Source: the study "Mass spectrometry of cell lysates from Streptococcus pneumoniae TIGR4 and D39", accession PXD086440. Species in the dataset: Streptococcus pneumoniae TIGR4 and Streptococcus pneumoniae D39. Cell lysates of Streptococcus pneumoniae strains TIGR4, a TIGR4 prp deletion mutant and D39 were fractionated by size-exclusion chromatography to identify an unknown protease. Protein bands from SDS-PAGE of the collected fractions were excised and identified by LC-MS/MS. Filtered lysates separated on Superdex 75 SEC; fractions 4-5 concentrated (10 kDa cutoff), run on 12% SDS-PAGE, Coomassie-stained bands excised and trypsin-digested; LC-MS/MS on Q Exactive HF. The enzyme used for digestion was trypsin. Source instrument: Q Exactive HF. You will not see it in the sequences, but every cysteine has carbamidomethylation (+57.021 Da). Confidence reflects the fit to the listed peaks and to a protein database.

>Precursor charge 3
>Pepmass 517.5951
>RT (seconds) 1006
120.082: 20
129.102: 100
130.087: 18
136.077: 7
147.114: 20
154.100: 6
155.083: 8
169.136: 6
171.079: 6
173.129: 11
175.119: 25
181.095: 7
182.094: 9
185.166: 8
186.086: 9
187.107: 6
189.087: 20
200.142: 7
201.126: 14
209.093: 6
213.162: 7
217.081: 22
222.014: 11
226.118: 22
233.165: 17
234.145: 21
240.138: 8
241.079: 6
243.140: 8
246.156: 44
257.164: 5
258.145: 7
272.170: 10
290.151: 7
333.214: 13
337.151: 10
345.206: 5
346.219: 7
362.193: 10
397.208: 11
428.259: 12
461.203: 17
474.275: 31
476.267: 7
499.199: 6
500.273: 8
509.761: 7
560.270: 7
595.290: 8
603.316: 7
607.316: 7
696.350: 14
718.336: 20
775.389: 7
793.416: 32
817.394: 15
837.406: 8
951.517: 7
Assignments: y1 = 147.114; y2 = 234.145; y3 = 333.214; y6 = 696.350; y7 = 793.416; y7^2 = 397.208; b2 = 258.145; y1-H2O = 129.102; y1-NH3 = 130.087; y9-NH3^2 = 509.761; b2-H2O = 240.138; b4-NH3 = 499.199; b7-H2O = 837.406; int PTFD = 461.203; int KPTF = 474.275; int PTFDV = 560.270; Imm-F = 120.082
Rank 1: KEEENKPTFDVSK
Posterior probability: 0.99
Could also be: none in contention
PTMs: none
Molecular formula: C67H107N17O25
Share of listed intensity explained: 43%
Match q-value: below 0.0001
From protein: Cell wall-associated serine protease PrtA (prtA, A0A0H2ZRA8)
Location: 2041-2053
Precursor neutral mass: 1549.763 Da
Order taken from the database: K1-E2, E3-K6, T8-D10